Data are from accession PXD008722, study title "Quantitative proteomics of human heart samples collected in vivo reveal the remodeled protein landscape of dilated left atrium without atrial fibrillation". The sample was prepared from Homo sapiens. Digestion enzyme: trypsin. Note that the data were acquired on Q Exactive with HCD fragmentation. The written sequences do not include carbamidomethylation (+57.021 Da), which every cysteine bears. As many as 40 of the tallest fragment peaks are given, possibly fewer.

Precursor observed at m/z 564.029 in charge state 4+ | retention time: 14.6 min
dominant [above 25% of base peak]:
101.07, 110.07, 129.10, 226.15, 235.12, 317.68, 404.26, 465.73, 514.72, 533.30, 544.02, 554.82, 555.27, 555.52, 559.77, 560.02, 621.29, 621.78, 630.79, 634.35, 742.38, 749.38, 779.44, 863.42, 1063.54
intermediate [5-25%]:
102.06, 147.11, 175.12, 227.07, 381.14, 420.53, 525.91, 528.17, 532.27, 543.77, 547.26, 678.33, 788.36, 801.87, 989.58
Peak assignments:
ion	m/z
y1	147.11
y3	404.26
y4	533.30
y5	634.35
y5++	317.68
y6	749.38
y7	863.42
y9	1063.54
y9++	532.27
y13++	742.38
y1-H2O	129.10
b2-NH3	227.07
b4-NH3	381.14
b5-NH3	528.17
b12-NH3++	630.79
b15-NH3++	801.87
a1	101.07
prec-NH3++++	559.77
int. PK	226.15
int. PH	235.12
imm(E)	102.06
imm(H)	110.07
prec-NH3++++ M+1	560.02
Proposed peptide: QDGPM(+15.99)PKPHSVSLNDTETRK
Confidence in the match: 90%
Modifications: oxidation on M5
Molecular formula: C93H153N29O34S
Calculated mass: 2252.0855 Da
Matched intensity: 70%
Bond coverage: 8 of 19
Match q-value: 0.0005